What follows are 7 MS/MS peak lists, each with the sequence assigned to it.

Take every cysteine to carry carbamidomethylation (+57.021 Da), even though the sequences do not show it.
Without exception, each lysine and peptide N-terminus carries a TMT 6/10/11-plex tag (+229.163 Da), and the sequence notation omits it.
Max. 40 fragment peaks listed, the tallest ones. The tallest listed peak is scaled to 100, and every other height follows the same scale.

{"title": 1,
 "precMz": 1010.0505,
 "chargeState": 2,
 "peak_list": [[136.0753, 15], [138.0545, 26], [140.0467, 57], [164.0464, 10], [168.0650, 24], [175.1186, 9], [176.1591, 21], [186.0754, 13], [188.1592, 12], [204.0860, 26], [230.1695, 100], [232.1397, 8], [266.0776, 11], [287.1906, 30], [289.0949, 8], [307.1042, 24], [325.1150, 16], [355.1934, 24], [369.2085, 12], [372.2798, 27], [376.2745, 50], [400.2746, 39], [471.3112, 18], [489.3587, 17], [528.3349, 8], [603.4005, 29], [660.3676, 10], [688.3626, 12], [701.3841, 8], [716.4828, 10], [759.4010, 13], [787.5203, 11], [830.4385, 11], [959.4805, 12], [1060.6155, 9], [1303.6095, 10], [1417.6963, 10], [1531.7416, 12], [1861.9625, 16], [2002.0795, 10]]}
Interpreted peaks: y1 376.27, y2 489.36, y3 603.40, y4 716.48, y5 787.52, y8 1060.62, b1 287.19, b2 400.27, b3 471.31, b4 528.33, b5 688.36, b6 759.40, b7 830.44, b8 959.48, b12 1303.61, a2 372.28, a5 660.37, int AGC 289.09, cleaved tag 230.17
Matches:
  GIAGCAAESGEAINIK | very strong
Modified residues: only the fixed ones
Share of listed intensity explained: 54%
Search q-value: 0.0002
Species: Nematostella vectensis
Order taken from the database: S9-E11

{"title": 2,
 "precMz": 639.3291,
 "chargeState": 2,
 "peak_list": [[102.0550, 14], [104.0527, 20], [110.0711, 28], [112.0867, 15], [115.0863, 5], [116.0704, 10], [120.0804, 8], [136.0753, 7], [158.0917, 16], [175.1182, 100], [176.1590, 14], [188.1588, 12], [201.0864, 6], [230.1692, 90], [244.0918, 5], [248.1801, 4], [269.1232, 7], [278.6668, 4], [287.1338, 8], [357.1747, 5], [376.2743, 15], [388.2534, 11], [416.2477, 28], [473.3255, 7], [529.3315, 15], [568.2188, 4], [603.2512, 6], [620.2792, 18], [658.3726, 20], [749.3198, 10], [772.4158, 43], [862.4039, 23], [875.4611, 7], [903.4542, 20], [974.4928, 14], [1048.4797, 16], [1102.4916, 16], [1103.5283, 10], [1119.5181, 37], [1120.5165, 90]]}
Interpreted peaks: y1 175.12, y5 620.28, y6 749.32, y7 862.40, b1 416.25, b2 529.33, b3 658.37, b4 772.42, b5 903.45, b6 974.49, b7 1103.53, y1-NH3 158.09, y2-NH3 287.13, y5-NH3 603.25, a1 388.25, a5 875.46, int AE 201.09, int EN 244.09, int IEN 357.17, imm(E) 102.06, imm(M) 104.05, imm(R-NH3) 112.09, cleaved tag 230.17
Matches:
  WIENMAER | very strong
Modified residues: only the fixed ones
Share of listed intensity explained: 64%
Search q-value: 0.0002
Species: Nematostella vectensis
Order taken from the database: none

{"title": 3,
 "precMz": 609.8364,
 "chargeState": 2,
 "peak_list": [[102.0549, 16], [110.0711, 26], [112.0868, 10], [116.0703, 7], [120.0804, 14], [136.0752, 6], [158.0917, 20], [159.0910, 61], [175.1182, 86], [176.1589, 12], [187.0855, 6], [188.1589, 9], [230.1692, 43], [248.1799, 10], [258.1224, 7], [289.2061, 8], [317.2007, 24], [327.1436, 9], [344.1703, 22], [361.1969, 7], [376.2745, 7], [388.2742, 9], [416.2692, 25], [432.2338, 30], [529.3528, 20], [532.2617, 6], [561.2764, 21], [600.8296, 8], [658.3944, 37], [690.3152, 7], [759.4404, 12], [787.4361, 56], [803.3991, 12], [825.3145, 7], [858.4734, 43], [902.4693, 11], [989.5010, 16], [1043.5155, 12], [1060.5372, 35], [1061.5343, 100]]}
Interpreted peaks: y1 175.12, y2 361.20, y3 432.23, y4 561.28, y5 690.32, y6 803.40, y7 902.47, b1 317.20, b2 416.27, b3 529.35, b4 658.39, b5 787.44, b6 858.47, y1-NH3 158.09, y2-NH3 344.17, a1 289.21, a2 388.27, a5 759.44, prec-H2O(2+) 600.83, int AW 258.12, imm(E) 102.05, imm(R-NH3) 112.09, imm(W) 159.09, cleaved tag 230.17
Matches:
  SVLEEAWR | very strong
Modified residues: only the fixed ones
Share of listed intensity explained: 68%
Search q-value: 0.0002
Species: Nematostella vectensis
Order taken from the database: none

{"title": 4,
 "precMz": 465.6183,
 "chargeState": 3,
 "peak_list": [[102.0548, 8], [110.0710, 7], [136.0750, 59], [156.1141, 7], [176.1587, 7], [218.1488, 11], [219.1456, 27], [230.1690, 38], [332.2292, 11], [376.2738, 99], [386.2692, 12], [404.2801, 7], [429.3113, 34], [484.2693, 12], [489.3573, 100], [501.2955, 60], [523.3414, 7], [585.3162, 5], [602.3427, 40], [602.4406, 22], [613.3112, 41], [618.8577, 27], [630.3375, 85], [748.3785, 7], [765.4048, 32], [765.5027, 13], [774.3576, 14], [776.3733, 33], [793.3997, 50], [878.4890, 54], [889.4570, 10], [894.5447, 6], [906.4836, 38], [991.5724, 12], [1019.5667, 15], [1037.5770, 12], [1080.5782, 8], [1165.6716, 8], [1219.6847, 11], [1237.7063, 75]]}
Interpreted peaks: y1 376.27, y2 489.36, y3 602.44, y4 765.50, y5 894.54, b1 386.27, b2 501.30, b3 630.34, b4 793.40, b5 906.48, b6 1019.57, b2-NH3 484.27, b3-NH3 613.31, b4-NH3 776.37, b5-NH3 889.46, a3 602.34, a4 765.40, a5 878.49, a6 991.57, imm(E) 102.05, imm(Y) 136.08, cleaved tag 230.17
Matches:
  RDEYIIK | very strong
Modified residues: only the fixed ones
Share of listed intensity explained: 75%
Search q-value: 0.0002
Species: Nematostella vectensis
Order taken from the database: none

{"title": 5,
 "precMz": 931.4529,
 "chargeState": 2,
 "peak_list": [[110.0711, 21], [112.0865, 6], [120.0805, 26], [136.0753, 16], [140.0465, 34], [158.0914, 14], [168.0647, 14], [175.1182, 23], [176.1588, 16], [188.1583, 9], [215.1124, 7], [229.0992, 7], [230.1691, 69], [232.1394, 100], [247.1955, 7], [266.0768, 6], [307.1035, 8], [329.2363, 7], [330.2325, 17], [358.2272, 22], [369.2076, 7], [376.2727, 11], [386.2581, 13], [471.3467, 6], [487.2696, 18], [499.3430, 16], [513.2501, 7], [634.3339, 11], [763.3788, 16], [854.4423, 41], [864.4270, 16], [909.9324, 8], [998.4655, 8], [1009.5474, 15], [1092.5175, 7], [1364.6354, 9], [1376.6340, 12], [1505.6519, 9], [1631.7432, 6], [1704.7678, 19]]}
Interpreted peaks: y1 175.12, y2 232.14, y8 998.47, b1 358.23, b2 487.27, b3 634.33, b4 763.38, b5 864.43, b7 1092.52, y1-NH3 158.09, y2-NH3 215.11, a1 330.23, int PM 229.10, imm(R-NH3) 112.09, imm(F) 120.08, imm(Y) 136.08, cleaved tag 230.17
Matches:
  QEFETPMFIYDGR | very strong
Modified residues: only the fixed ones
Share of listed intensity explained: 56%
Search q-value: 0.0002
Species: Nematostella vectensis
Order taken from the database: P6-M7, F8-D11

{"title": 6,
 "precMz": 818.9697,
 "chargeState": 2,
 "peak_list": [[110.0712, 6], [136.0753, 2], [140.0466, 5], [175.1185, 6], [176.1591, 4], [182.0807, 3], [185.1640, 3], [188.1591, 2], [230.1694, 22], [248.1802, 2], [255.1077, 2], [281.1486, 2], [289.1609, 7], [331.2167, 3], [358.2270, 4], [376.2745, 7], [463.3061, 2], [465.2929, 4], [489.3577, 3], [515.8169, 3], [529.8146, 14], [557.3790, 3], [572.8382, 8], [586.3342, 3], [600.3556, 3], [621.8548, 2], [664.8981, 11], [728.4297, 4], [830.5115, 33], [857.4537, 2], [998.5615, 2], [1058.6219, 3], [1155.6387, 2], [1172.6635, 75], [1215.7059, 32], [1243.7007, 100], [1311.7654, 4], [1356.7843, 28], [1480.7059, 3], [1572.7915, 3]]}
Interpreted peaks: y1 376.27, y2 463.31, b1 358.23, b3 600.36, b5 857.45, cleaved tag 230.17
Matches:
  QLEQEVAFSK | strong
Modified residues: only the fixed ones
Share of listed intensity explained: 9%
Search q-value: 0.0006
Species: Nematostella vectensis
Order taken from the database: L2-E3, Q4-E5, V6-F8

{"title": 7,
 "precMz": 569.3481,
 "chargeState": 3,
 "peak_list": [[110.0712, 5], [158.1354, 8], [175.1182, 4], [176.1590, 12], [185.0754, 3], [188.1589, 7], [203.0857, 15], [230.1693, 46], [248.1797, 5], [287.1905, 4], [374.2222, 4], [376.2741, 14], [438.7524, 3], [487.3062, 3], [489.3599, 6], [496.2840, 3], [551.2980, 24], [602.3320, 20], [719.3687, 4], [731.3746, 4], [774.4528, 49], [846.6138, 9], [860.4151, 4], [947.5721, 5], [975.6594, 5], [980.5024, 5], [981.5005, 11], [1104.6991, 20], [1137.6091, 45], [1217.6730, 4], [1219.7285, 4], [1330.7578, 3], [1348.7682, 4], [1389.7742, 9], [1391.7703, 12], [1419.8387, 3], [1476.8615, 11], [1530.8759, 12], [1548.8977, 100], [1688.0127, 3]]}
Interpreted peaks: y1 376.27, y2 489.36, y3 846.61, y4 975.66, y5 1104.70, y6 1219.73, y8 1419.84, b1 287.19, b2 374.22, b3 487.31, b4 602.33, b5 731.37, b6 860.42, b7 1217.67, b8 1330.76, cleaved tag 230.17
Matches:
  GSIDEEKLK | very strong
Modified residues: only the fixed ones
Share of listed intensity explained: 30%
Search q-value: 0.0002
Species: Nematostella vectensis
Order taken from the database: none

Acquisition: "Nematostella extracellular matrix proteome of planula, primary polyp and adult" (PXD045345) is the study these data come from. The sample originates from Nematostella vectensis. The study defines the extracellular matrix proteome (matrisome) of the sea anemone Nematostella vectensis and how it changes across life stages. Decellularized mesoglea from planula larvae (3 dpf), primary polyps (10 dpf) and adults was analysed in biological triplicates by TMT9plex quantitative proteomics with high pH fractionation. Proteins were cut into peptides with trypsin. Mass spectrometer used: Q Exactive.